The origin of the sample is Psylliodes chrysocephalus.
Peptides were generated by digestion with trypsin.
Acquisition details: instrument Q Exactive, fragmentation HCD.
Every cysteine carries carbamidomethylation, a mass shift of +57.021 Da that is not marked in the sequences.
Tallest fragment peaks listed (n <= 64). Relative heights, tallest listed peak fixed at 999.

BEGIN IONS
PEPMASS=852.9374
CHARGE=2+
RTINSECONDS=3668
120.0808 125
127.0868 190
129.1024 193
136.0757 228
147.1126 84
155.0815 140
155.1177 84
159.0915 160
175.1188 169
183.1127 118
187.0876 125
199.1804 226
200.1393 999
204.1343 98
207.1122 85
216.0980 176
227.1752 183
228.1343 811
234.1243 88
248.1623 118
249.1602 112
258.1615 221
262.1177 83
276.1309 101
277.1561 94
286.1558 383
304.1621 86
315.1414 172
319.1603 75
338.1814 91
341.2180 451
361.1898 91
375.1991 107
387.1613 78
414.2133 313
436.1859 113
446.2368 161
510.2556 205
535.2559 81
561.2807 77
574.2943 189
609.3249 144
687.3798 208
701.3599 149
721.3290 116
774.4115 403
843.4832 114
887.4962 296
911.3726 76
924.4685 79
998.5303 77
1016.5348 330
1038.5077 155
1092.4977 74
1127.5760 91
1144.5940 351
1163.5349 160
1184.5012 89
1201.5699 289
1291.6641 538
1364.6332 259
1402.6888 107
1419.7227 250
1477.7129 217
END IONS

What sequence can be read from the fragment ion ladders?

Precursor record: m/z 852.9374 | charge 2+ | neutral mass 1703.860 Da.

y ladder from the C-terminus, baseline water + proton = 19.018:
y1 175.1188: +156.1010 = R
y2 304.1621: +129.0433 = E
y3 375.1991: +71.0370 = A
y4 446.2368: +71.0377 = A
y5 574.2943: +128.0575 = Q
y6 687.3798: +113.0855 = L/I
y7 774.4115: +87.0317 = S
y8 887.4962: +113.0847 = L/I
y9 1016.5348: +129.0386 = E
y10 1144.5940: +128.0592 = Q
y11 1291.6641: +147.0701 = F
y12 1419.7227: +128.0586 = Q
Intact peptide (MH+) less the final y ion: 285.14 = maybe E + R, or V + W; order not shown

The b ions, taken from the N-terminus, build up from a proton (1.007):
b2 286.1558: +285.1485 = maybe E + R, or V + W; order not shown
b3 414.2133: +128.0575 = Q
b4 561.2807: +147.0674 = F

These steps get as far as <gap 285.1485>QFQELSLQAAER, leaving the gaps open. Mass does not tell L from I, so L stands for either.

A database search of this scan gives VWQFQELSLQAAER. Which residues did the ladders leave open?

- VW: calculated 285.148, observed 285.1485
Peptide mass: 1703.863 Da (calculated).

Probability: 99%
Peaks accounted for:
y(11)	1291.6641
y(7)	774.4115
b(2)	286.1558
y(10)	1144.5940
y(9)	1016.5348
b(3)	414.2133
y(8)	887.4962
y(12)	1419.7227
a(2)	258.1615
y(6)	687.3798
y(5)	574.2943
y(1)	175.1188
y(4)	446.2368
imm W	159.0915
y(12)-H2O++	701.3599
imm F	120.0808
y(12)-NH3	1402.6888
y(3)	375.1991
y(10)-NH3	1127.5760
y(2)	304.1621
b(4)	561.2807
y(9)-H2O	998.5303